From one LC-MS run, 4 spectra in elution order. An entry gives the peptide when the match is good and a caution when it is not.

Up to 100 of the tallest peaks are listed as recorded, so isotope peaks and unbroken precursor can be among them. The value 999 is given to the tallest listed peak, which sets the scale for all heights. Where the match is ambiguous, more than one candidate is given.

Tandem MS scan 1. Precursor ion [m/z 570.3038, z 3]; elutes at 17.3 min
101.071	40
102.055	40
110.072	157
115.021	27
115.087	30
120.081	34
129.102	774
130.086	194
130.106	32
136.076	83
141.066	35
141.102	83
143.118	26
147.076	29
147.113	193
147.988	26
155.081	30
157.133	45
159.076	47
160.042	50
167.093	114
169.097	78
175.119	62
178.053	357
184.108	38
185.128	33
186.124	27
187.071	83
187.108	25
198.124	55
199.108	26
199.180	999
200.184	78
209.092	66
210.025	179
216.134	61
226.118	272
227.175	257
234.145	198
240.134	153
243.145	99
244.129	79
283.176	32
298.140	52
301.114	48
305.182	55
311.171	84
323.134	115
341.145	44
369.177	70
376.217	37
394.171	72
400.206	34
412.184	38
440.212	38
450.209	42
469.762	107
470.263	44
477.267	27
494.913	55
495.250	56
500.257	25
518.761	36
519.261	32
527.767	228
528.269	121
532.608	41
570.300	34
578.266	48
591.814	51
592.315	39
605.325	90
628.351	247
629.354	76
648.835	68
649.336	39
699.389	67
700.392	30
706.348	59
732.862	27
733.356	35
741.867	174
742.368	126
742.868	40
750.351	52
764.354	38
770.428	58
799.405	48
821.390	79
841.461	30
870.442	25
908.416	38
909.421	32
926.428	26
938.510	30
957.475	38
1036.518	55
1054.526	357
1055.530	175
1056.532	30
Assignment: LIADNKPSAH[Carbamidomethyl]GATAASK (prob. 75%)
Neutral mass: 1707.890 Da
Interpreted peaks:
110.07 H immonium
129.10 y1-H2O
130.09 y1-NH3
130.11 y1-H2O isotope
141.07 SA-H2O internal
147.11 y1
157.13 IA-CO internal
159.08 SA internal
185.13 IA internal
187.07 AD internal
199.18 a2
200.18 a2 isotope
216.13 y2-H2O
226.12 ATA-H2O internal
227.18 b2
234.15 y2
243.15 NK internal
244.13 ATA internal
301.11 ADN internal
305.18 y3
376.22 y4
400.21 y8++
450.21 PSAH[Carbamidomethyl] internal
477.27 y5
494.91 y15+++
495.25 y15+++ isotope
518.76 y11-H2O++
519.26 y11-H2O++ isotope
527.77 y11++
528.27 y11++ isotope
532.61 y16+++
570.30 parent+++
578.27 PSAH[Carbamidomethyl]GA internal
591.81 y12++
592.32 y12++ isotope
605.33 y7
648.84 y13++
649.34 y13++ isotope
706.35 y14++
732.86 y15-H2O++
733.36 y15-NH3++
741.87 y15++
742.37 y15++ isotope
742.87 y15++ 2nd isotope
799.41 y8
870.44 y9
957.48 y10
1036.52 y11-H2O
1054.53 y11
1055.53 y11 isotope
1056.53 y11 2nd isotope

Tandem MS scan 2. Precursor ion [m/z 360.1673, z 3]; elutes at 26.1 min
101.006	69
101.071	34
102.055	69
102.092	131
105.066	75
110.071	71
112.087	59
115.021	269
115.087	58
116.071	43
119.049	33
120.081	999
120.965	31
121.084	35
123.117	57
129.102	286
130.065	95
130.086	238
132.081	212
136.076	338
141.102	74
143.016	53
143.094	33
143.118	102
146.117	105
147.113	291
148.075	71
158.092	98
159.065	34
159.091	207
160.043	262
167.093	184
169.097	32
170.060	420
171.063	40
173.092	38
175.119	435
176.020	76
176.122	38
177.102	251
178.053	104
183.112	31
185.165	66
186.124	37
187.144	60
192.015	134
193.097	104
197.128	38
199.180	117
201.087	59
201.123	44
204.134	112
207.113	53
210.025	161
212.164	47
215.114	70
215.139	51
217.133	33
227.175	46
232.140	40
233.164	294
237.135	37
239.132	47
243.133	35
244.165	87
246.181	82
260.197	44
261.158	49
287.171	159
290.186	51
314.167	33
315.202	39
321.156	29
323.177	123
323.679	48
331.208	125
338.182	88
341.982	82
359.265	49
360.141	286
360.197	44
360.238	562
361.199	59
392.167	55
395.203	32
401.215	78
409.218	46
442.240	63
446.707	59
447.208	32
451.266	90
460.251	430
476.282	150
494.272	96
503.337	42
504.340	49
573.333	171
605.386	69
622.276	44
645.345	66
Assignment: WSC[Carbamidomethyl]H[Carbamidomethyl]LYR (prob. 75%)
Neutral mass: 1077.480 Da
Interpreted peaks:
110.07 H immonium
112.09 R-NH3 immonium
136.08 Y immonium
158.09 y1-NH3
159.09 W immonium
175.12 y1
176.12 y1 isotope
321.16 y2-NH3
323.18 y4++
323.68 y4++ isotope
338.18 y2
446.71 y6++
447.21 y6++ isotope
451.27 y3
645.35 y4

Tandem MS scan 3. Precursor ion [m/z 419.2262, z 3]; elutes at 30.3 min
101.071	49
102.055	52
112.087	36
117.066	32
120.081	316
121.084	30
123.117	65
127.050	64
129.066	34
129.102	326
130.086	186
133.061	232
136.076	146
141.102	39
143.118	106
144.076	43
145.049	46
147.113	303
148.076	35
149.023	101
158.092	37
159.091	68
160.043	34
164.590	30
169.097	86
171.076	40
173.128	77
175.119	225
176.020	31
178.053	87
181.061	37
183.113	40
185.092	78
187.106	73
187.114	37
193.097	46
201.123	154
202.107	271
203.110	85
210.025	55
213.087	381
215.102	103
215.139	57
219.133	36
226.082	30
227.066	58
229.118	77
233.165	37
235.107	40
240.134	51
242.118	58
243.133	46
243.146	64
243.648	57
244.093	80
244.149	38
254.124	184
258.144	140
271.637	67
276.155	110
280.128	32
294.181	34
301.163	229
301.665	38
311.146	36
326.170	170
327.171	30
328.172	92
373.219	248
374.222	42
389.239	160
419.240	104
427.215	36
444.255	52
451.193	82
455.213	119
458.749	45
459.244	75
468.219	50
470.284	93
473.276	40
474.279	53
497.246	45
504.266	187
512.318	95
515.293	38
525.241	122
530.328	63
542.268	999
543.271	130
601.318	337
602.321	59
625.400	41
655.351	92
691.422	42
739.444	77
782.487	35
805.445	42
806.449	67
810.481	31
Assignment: [Carbamidomethyl]-NRVDLPDLEK (prob. 70%)
Neutral mass: 1254.657 Da
Interpreted peaks:
102.06 E immonium
112.09 R-NH3 immonium
129.10 y1-H2O
130.09 y1-NH3
144.08 a1
147.11 y1
164.59 b2++
258.14 y2-H2O
271.64 b4++
276.16 y2
301.16 y5++
301.67 y5++ isotope
311.15 b2-NH3
326.17 DLP internal
327.17 DLP internal isotope
328.17 b2
389.24 y3
455.21 PDLE internal
504.27 y4
525.24 b4-NH3
542.27 b4
543.27 b4 isotope
601.32 y5
602.32 y5 isotope
655.35 b5

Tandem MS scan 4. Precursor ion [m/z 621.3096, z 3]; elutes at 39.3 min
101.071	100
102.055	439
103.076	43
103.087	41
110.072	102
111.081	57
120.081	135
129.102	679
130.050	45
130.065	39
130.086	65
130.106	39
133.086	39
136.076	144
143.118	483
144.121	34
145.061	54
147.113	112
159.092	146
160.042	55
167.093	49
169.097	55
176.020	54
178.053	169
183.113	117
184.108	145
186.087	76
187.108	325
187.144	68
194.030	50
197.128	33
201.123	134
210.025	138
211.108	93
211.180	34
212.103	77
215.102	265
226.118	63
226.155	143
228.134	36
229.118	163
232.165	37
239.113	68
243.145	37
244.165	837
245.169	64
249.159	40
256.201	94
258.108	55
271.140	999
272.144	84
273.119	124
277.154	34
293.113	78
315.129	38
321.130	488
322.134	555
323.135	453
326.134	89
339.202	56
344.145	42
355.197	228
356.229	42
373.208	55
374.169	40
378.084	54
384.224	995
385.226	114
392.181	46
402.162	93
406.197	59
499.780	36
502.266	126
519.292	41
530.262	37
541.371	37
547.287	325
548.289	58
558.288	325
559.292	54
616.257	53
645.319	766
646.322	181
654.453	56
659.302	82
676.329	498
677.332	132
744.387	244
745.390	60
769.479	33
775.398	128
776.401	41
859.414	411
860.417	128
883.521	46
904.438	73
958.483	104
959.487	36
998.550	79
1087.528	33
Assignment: [Carbamidomethyl]-VNLYEVEVDVSGQEPK (prob. 75%)
Neutral mass: 1860.907 Da
Interpreted peaks:
101.07 Q immonium
102.06 E immonium
129.10 a1
130.09 y1-NH3
136.08 Y immonium
145.06 SG internal
147.11 y1
186.09 GQ internal
187.11 y3++
201.12 EV-CO internal
211.11 EV-H2O internal
215.10 VD internal
226.16 y2-H2O
228.13 NL internal
229.12 EV internal
243.15 a2
244.17 y2
245.17 y2 isotope
249.16 LY-CO internal
258.11 QE internal
271.14 b2
272.14 b2 isotope
273.12 SGQ internal
277.15 LY internal
293.11 YE internal
315.13 GQE internal
326.13 EVD-H2O internal
344.15 EVD internal
355.20 y3-H2O
356.23 a3
373.21 y3
374.17 YEV-H2O internal
384.22 b3
385.23 b3 isotope
392.18 YEV internal
402.16 SGQE internal
406.20 LYE internal
519.29 a4
530.26 b4-NH3
547.29 b4
548.29 b4 isotope
558.29 y5
559.29 y5 isotope
645.32 y6
646.32 y6 isotope
659.30 b5-NH3
676.33 b5
677.33 b5 isotope
744.39 y7
745.39 y7 isotope
775.40 b6
776.40 b6 isotope
859.41 y8
860.42 y8 isotope
904.44 b7
958.48 y9
959.49 y9 isotope
1087.53 y10

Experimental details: Species: Macrostomum lignano. Sample conditions: strain: DV1; material: adhesive footprints. The digest was prepared with trypsin. Instrument and fragmentation method: Q Exactive, HCD.